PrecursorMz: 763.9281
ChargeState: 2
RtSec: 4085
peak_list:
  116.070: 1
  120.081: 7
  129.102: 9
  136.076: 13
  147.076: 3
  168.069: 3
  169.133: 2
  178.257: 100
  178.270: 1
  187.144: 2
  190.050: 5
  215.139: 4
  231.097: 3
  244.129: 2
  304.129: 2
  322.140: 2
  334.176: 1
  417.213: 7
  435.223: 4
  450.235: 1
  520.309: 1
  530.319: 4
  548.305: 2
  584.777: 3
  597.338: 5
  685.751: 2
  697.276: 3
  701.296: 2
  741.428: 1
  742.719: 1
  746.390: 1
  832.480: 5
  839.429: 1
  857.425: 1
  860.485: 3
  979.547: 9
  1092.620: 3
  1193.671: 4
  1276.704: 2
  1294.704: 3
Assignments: y5 (530.319), y8 (832.480), y9 (979.547), y10 (1092.620), b3 (334.176), b4 (435.223), b5 (548.305), b11 (1193.671), b11 2+ (597.338), b12 (1294.704), y2-H2O (215.139), b4-H2O (417.213), b12-H2O (1276.704), int GYT-H2O (304.129), int GYT (322.140), int FSSK (450.235), imm. F (120.081), imm. Y (136.076)
Proposed sequence: IGYTLFSSKPVTIT [99%]
Elemental formula: C72H115N15O21
Monoisotopic mass: 1525.8392 Da
Backbone bonds with an ion: 7 of 13
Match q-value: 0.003
From protein: Low affinity immunoglobulin gamma Fc region receptor II-a (FCGR2A, P12318)

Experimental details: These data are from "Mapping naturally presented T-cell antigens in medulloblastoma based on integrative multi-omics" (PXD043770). The sample analysed here came from Homo sapiens. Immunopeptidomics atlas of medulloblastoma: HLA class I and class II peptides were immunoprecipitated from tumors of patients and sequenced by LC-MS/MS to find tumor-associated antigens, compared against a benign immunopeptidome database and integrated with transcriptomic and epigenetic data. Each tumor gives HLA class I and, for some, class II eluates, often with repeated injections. Sample details: material: brain tumor tissue; clinical group: medulloblastoma; extract: HLA class II immunoprecipitation (Tü39 and L243). Protease treatment was omitted before the peptides were measured. Setup: Orbitrap Fusion Lumos, HCD.